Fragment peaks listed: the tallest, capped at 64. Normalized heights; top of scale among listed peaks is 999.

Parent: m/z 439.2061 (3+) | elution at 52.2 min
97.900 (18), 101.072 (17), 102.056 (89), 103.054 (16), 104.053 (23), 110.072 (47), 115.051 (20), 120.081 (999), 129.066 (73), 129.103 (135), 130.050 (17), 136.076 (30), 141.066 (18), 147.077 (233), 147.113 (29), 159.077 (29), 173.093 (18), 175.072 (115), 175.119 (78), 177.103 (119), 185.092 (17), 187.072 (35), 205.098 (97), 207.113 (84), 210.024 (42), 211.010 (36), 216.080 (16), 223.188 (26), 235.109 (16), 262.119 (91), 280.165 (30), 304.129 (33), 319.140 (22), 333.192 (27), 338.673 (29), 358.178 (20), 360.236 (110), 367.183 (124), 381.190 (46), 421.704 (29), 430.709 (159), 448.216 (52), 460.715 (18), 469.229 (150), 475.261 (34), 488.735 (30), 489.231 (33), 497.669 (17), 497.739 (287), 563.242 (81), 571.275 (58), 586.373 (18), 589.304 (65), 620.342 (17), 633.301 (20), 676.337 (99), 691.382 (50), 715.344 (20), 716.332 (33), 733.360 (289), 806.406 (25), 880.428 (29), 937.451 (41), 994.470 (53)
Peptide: SSFGGFGSNDGKR
Certainty: 0.99
Modifications: none
Monoisotopic mass: 1314.5953 Da
Precursor error: +0.9 ppm
Share of listed intensity explained: 72%
Bonds covered: 10 of 12
Observed mass: 1314.596 Da
Residues whose order the peaks leave open: G11-K12
Interpreted peaks:
97.900 18 ?
101.072 17 ?
102.056 89 ?
103.054 16 ?
104.053 23 ?
110.072 47 ?
115.051 20 internal GG
120.081 999 immonium F
129.066 73 ?
129.103 135 ?
130.050 17 ?
136.076 30 ?
141.066 18 ?
147.077 233 a2
147.113 29 ?
159.077 29 ?
173.093 18 ?
175.072 115 b2
175.119 78 y1
177.103 119 internal FG-28
185.092 17 ?
187.072 35 ?
205.098 97 internal FG
207.113 84 internal SF-28
210.024 42 ?
211.010 36 ?
216.080 16 ?
223.188 26 ?
235.109 16 internal SF
262.119 91 internal FGG
280.165 30 ?
304.129 33 b3-18
319.140 22 internal GGFG
333.192 27 ?
338.673 29 y6^2
358.178 20 y7-18^2
360.236 110 y3
367.183 124 y7^2
381.190 46 ?
421.704 29 ?
430.709 159 ?
448.216 52 ?
460.715 18 y9-17^2
469.229 150 y9^2
475.261 34 y4
488.735 30 y10-18^2
489.231 33 y10-17^2
497.669 17 ?
497.739 287 y10^2
563.242 81 ?
571.275 58 y11^2
586.373 18 ?
589.304 65 y5
620.342 17 ?
633.301 20 ?
676.337 99 y6
691.382 50 ?
715.344 20 y7-18
716.332 33 y7-17
733.360 289 y7
806.406 25 ?
880.428 29 y8
937.451 41 y9
994.470 53 y10

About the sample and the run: In terms of species, the sample is from Arabidopsis thaliana. Digestion was done with trypsin. Measurements were performed with Q Exactive as the instrument.